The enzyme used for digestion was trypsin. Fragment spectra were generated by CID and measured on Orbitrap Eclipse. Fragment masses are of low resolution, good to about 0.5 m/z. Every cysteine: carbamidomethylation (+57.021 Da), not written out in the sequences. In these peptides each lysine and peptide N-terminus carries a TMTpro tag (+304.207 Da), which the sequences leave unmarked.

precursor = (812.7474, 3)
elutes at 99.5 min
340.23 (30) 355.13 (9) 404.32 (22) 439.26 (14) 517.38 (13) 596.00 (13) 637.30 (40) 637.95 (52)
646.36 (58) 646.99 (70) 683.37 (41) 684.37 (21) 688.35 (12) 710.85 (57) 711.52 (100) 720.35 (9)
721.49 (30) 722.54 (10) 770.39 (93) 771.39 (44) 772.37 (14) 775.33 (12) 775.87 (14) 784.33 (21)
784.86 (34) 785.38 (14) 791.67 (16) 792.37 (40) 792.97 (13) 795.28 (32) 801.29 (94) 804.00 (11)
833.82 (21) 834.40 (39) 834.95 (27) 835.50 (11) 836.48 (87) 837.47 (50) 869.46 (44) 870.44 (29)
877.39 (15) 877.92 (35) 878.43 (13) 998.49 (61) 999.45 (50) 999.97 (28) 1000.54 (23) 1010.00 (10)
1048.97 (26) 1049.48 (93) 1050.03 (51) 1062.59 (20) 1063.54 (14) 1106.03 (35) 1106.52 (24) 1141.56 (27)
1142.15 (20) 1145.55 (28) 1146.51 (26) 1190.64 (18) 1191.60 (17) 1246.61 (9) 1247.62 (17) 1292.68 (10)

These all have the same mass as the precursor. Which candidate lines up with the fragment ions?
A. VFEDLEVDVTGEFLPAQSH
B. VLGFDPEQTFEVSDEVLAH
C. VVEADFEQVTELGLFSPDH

B, i.e. VLGFDPEQTFEVSDEVLAH. Number of matched b and y ions: 3 for A, 15 for B and 2 for C.

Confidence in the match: high
Identified fragments:
y14^2+: 801.29
b16^2+: 1049.48
y7: 770.39
b5: 836.48
y9: 998.49
b9^2+: 646.36
b10-H2O^2+: 710.85
b5 isotope: 837.47
y8: 869.46
y7 isotope: 771.39
y6: 683.37
b12^2+: 834.40
b17^2+: 1106.03
b13^2+: 877.92
b11^2+: 784.86
b4: 721.49
y3: 340.23
y8 isotope: 870.44
b15^2+: 999.97
y10: 1145.55
b18^2+: 1141.56
b1: 404.32
y6 isotope: 684.37
b7: 1062.59
b8: 1190.64
b7 isotope: 1063.54
y4: 439.26
b8^2+: 596.00
b2: 517.38
b4 isotope: 722.54
b10^2+: 720.35
y11: 1246.61